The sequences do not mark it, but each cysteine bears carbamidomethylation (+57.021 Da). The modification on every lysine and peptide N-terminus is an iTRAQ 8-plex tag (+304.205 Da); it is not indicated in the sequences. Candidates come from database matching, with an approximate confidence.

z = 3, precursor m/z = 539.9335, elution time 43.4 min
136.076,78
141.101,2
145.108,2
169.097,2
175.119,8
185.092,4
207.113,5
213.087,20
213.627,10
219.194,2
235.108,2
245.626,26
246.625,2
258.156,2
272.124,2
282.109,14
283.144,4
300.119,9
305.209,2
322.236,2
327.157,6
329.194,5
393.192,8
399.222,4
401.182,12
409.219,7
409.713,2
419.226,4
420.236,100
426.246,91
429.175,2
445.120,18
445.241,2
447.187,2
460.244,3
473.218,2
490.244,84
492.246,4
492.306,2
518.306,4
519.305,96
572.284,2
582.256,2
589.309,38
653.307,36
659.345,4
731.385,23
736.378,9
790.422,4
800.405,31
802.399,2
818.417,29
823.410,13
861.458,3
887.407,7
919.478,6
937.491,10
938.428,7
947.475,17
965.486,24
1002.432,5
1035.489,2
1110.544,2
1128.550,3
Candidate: DVPDSFYPAM[Oxidation]R
Reliability: secure, 99%
Chemical formula: C65[13C]7H108N17[15N]O22S | Calculated mass: 1616.7811 Da | Error: -1.5 ppm | Backbone bonds with an ion: 9 of 10 | From protein: DNA ligase (Lig4, A6IWS2) | Measured neutral mass: 1616.779 Da | Stretches of unproven order: A9-M10
Fragment annotation:
- y_1, 175.119
- y_3, 393.192
- y_4, 490.244
- y_4^2, 245.626
- y_5, 653.307
- y_5^2, 327.157
- y_7, 887.407
- y_8, 1002.432
- b_1, 420.236
- b_2, 519.305
- b_4, 731.385
- b_5, 818.417
- b_6, 965.486
- b_7, 1128.550
- y_2-CH4SO, 258.156
- y_3-CH4SO, 329.194
- y_4-CH4SO, 426.246
- y_4-NH3, 473.218
- y_4-CH4SO^2, 213.627
- y_5-CH4SO, 589.309
- y_6-CH4SO, 736.378
- y_7-CH4SO, 823.410
- y_8-CH4SO, 938.428
- y_9-CH4SO, 1035.489
- b_6-H2O, 947.475
- b_7-H2O, 1110.544
- a_5, 790.422
- a_6, 937.491
- int(PA-CO), 141.101
- int(PA), 169.097
- int(PD-CO), 185.092
- int(SF-CO), 207.113
- int(PD), 213.087
- int(SF), 235.108
- int(PDS-H2O), 282.109
- int(PDS), 300.119
- int(PDSF), 447.187
- immonium Y, 136.076
- tag ion, 305.209

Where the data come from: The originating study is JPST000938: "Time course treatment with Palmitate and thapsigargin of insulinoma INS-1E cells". The sample was obtained from Rattus rattus. The sample: material: INS-1E insulinoma cells; strain: INS-1E. Protease for the digest: trypsin. Spectra were recorded on LTQ Orbitrap Velos using HCD fragmentation.